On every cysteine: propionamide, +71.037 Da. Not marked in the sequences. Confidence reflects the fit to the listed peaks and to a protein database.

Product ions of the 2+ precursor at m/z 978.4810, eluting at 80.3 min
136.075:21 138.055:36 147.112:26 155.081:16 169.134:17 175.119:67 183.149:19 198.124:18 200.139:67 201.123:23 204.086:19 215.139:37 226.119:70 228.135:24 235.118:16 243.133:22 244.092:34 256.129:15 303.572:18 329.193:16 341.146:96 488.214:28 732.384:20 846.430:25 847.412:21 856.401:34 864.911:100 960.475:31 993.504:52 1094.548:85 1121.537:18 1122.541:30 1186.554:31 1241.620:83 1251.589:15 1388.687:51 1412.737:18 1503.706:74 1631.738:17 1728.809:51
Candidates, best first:
1) NIPQDFFTFNSEEIVR (high)
Share of listed intensity explained: 72% | Species: Bos taurus | Precursor neutral mass: 1954.947 Da | Order not shown by the fragments: N1-I2, S11-V15
Labelled peaks: 175.12 = y1+; 732.38 = y6+; 846.43 = y7+; 993.50 = y8+; 1094.55 = y9+; 1241.62 = y10+; 1388.69 = y11+; 1503.71 = y12+; 1631.74 = y13+; 1728.81 = y14+; 864.91 = y14++; 228.14 = b2+; 856.40 = y14-NH3++; 200.14 = a2+; 198.12 = PQ-CO internal; 215.14 = EI-CO internal; 226.12 = PQ internal; 243.13 = EI internal; 244.09 = QD internal; 341.15 = PQD internal; 488.21 = PQDF internal

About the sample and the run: Material from Bos taurus was analysed. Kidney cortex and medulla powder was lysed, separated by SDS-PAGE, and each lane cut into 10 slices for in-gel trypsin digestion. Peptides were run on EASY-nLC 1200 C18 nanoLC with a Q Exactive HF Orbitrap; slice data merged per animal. Experimental condition: strain: German Holstein; material: kidney cortex and medulla; medium: total mixed ration, 15% crude protein. Digest: trypsin. The spectra were recorded on Q Exactive HF.